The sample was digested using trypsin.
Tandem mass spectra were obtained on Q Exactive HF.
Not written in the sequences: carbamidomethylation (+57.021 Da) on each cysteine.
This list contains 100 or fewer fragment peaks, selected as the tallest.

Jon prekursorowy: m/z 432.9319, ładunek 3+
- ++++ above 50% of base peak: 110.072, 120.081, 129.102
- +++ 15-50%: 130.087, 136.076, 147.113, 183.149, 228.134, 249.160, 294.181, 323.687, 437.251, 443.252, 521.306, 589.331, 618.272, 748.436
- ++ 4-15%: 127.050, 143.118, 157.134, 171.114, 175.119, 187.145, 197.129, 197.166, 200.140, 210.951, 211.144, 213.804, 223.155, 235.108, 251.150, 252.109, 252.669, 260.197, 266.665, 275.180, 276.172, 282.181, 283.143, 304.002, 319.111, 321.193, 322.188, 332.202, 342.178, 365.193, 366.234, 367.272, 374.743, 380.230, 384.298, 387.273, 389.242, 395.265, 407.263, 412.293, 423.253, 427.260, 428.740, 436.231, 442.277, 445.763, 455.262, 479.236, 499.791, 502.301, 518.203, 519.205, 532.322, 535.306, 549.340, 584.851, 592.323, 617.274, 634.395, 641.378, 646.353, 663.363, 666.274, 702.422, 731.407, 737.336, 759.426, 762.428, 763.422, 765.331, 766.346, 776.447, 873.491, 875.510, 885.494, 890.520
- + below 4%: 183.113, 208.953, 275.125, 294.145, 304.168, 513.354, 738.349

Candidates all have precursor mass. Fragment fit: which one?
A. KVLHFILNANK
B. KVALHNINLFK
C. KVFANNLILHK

It is B, KVALHNINLFK. Ion matches (b and y): 3 for A, 18 for B and 3 for C.

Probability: 99%
Assignments: imm H (110.072), imm F (120.081), y1-H2O (129.102), y1-NH3 (130.087), VA-CO internal (143.118), y1 (147.113), VA internal (171.114), NI-CO internal (200.140), b2-NH3 (211.144), LH-CO internal (223.155), NI internal (228.134), LH internal (251.150), HN internal (252.109), b5-NH3(2+) (266.665), b5(2+) (275.180), y2-H2O (276.172), b3-NH3 (282.181), y2 (294.181), ALH internal (322.188), b6-NH3(2+) (323.687), b6(2+) (332.202), NIN internal (342.178), LHN internal (365.193), b7-NH3(2+) (380.230), a4 (384.298), b4-NH3 (395.265), y3 (407.263), b4 (412.293), parent-NH3(3+) (427.260), ALHN internal (436.231), b8-NH3(2+) (437.251), y7(2+) (443.252), b8(2+) (445.763), NINL internal (455.262), HNIN internal (479.236), y8(2+) (499.791), b9(2+) (502.301), y4 (521.306), b5-NH3 (532.322), y9(2+) (535.306), b5 (549.340), y10(2+) (584.851), y5 (634.395), y6-NH3 (731.407), y6 (748.436), b8-NH3 (873.491), y7 (885.494), b8 (890.520)